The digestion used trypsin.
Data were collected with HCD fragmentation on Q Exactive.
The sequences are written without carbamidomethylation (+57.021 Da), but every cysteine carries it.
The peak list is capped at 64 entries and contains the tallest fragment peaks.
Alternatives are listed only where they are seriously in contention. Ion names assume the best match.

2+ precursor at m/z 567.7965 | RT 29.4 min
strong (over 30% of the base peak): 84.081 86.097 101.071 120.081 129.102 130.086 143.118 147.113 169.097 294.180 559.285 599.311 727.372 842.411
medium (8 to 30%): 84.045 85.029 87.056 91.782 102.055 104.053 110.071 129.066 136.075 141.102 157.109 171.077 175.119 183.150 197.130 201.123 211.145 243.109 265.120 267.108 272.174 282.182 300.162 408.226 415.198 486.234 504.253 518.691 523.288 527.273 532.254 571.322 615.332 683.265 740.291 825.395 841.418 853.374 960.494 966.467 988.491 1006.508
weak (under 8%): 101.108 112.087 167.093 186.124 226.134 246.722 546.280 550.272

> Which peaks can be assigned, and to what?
[(147.113, "y1"), (294.180, "y2"), (408.226, "y3"), (415.198, "b3"), (486.234, "b4"), (599.311, "b5"), (300.162, "b5++"), (727.372, "b6"), (841.418, "b7"), (988.491, "b8"), (129.102, "y1-H2O"), (130.086, "y1-NH3"), (960.494, "y8-H2O"), (571.322, "a5"), (559.285, "prec-NH3++"), (243.109, "internal QN"), (84.045, "E-H2O immonium"), (84.081, "K-NH3 immonium"), (86.097, "L/I immonium"), (87.056, "N immonium"), (101.071, "Q immonium"), (101.108, "K immonium"), (102.055, "E immonium"), (112.087, "R-NH3 immonium"), (120.081, "F immonium")]

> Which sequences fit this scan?
REEAIQNFK
Confidence: 99%

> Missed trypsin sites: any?
1 left uncut: after R1.

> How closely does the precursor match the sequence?
That is an error of -3.9 ppm, since the calculated m/z is 567.7987.

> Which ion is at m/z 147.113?
mz=147.113; ion=y1; description=the last residue (K), charge 1+